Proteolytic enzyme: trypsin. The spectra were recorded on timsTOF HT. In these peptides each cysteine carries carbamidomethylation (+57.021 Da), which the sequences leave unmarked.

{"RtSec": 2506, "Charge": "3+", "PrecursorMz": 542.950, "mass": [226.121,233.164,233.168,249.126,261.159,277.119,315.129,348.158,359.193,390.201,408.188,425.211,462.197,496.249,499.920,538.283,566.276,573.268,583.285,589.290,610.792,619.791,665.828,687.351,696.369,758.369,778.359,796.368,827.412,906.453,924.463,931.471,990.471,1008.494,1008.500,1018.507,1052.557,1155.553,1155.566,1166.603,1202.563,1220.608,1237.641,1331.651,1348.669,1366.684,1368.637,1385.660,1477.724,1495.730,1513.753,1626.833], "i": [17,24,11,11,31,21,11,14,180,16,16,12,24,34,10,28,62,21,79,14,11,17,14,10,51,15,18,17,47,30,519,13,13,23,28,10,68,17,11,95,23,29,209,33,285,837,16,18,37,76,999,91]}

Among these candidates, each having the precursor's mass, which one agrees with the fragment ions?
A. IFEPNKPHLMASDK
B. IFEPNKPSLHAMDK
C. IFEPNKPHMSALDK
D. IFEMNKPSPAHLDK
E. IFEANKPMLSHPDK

(E)
Matched b and y ions by option: 5 for A, 5 for B, 5 for C, 5 for D and 14 for E.

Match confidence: firm, 99%
Peak assignments: 359.193 [y3+] | 496.249 [y4+] | 583.285 [y5+] | 696.369 [y6+] | 827.412 [y7+] | 924.463 [y8+] | 1052.557 [y9+] | 1166.603 [y10+] | 1237.641 [y11+] | 1366.684 [y12+] | 1513.753 [y13+] | 261.159 [b2+] | 390.201 [b3+] | 931.471 [b8+] | 906.453 [y8-H2O+] | 1220.608 [y11-NH3+] | 1495.730 [y13-H2O+] | 1348.669 [b12-NH3+] | 233.164 [a2+] | 1626.833 [parent+] | 249.126 [int. FE-CO] | 277.119 [int. FE] | 315.129 [int. EAN] | 348.158 [int. FEA] | 462.197 [int. FEAN] | 566.276 [int. PMLSH]